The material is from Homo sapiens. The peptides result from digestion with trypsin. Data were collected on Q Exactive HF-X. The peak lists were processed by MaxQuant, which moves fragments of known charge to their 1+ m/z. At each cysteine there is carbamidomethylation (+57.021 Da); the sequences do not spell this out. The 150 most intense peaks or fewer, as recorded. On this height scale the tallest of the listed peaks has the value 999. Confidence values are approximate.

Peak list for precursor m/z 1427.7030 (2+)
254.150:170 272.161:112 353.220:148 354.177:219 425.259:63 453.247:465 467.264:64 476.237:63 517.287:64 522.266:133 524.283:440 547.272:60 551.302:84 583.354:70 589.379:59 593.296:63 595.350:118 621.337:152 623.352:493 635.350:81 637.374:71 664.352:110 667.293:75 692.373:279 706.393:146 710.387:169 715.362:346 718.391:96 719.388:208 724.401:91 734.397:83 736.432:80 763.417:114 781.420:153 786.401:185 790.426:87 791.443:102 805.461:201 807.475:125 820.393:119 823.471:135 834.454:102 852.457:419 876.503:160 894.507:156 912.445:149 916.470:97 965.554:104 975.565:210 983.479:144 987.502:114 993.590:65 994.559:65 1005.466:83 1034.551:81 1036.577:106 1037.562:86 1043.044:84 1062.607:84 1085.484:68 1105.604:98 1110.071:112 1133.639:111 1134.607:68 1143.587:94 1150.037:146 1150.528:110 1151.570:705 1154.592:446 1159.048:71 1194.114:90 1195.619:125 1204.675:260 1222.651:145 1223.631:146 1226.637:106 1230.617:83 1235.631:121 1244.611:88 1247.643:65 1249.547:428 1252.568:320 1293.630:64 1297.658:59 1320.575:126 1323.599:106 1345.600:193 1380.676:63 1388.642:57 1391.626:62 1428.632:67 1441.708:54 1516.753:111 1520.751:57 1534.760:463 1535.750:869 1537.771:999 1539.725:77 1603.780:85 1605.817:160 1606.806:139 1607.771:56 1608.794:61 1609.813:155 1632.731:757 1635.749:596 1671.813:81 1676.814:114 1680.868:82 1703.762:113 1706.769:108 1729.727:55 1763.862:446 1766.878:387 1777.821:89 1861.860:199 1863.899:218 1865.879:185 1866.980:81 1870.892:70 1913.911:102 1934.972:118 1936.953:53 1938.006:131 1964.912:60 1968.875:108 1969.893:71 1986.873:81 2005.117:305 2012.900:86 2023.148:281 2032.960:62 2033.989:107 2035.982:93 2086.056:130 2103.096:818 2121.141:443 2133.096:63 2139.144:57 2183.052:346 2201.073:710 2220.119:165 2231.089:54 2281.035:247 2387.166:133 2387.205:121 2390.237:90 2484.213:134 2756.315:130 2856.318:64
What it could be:
* LASVPAGGAVAVSAAPGSAAPAAGS(+79.97)APAAAEEK - near certain
Chemical formula: C119H197N34O45P
Precursor error: +0.2 ppm
Matched intensity: 30%
Backbone bonds with an ion: 15 of 32
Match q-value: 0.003
Neutral mass: 2853.391 Da
Order not shown by the fragments: L1-S3, P5-A9, S13-A14, P16-S18, P21-S25, P27-A28, A30-K33
Annotation:
* 476.24 = y4
* 547.27 = y5
* 715.36 = y7
* 786.40 = y8
* 1249.55 = y13
* 1320.58 = y14
* 1391.63 = y15
* 1632.73 = y18
* 1703.76 = y19
* 1861.86 = y21
* 2484.21 = y29
* 272.16 = b3
* 724.40 = b9
* 823.47 = b10
* 894.51 = b11
* 912.45 = y10-H3PO4
* 983.48 = y11-H3PO4
* 1151.57 = y13-H3PO4
* 1293.63 = y15-H3PO4
* 1380.68 = y16-H3PO4
* 1534.76 = y18-H3PO4
* 1676.81 = y20-H3PO4
* 1763.86 = y21-H3PO4
* 1150.04 = y27-NH3 2+
* 254.15 = b3-H2O
* 353.22 = b4-H2O
* 635.35 = b8-H2O
* 706.39 = b9-H2O
* 805.46 = b10-H2O
* 876.50 = b11-H2O
* 975.57 = b12-H2O
* 1062.61 = b13-H2O
* 1133.64 = b14-H2O
* 1204.68 = b15-H2O
* 2139.14 = b27-H3PO4
* 354.18 = internal PAGGA
* 453.25 = internal PAGGAV